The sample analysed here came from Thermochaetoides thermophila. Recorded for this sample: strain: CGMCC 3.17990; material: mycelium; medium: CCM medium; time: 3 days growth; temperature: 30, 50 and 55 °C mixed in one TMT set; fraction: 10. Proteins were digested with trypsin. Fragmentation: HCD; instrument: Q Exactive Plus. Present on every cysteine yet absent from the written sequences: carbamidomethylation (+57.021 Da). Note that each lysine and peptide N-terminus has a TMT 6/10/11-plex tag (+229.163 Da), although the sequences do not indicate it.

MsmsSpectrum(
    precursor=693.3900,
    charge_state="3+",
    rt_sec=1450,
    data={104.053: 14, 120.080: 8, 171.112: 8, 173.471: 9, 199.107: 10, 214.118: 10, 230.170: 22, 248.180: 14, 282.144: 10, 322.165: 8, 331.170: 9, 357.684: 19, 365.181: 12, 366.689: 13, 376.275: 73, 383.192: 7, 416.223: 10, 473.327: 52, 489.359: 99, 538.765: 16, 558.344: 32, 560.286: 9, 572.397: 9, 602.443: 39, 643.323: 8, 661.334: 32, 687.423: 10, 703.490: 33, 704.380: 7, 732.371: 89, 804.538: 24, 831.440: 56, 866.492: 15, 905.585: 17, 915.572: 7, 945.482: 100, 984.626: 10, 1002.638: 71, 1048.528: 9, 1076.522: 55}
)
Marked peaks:
376.275,y1 +K
489.359,y2 +L
602.443,y3 +L
703.490,y4 +T
804.538,y5 +T
905.585,y6 +T
1002.638,y7 +P
560.286,b3 +SEN
661.334,b4 +T
732.371,b5 +A
831.440,b6 +V
945.482,b7 +N
1076.522,b8 +M
984.626,y7-H2O
643.323,b4-H2O
704.380,a5
1048.528,a8
171.112,int. AV
199.107,int. PT
214.118,int. VN
104.053,imm M
230.170,whole tag
Proposed sequence: SENTAVNMPTTTLLK (confident, 99%)
Modifications: only the fixed ones | Share of listed intensity explained: 75% | Bonds covered: 12 of 14 | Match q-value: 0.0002 | Protein match: Amino-acid acetyltransferase, mitochondrial (CTHT_0032970, G0S5H4) | Position in protein: 407-421 | Observed mass: 2077.148 Da | Stretches of unproven order: S1-N3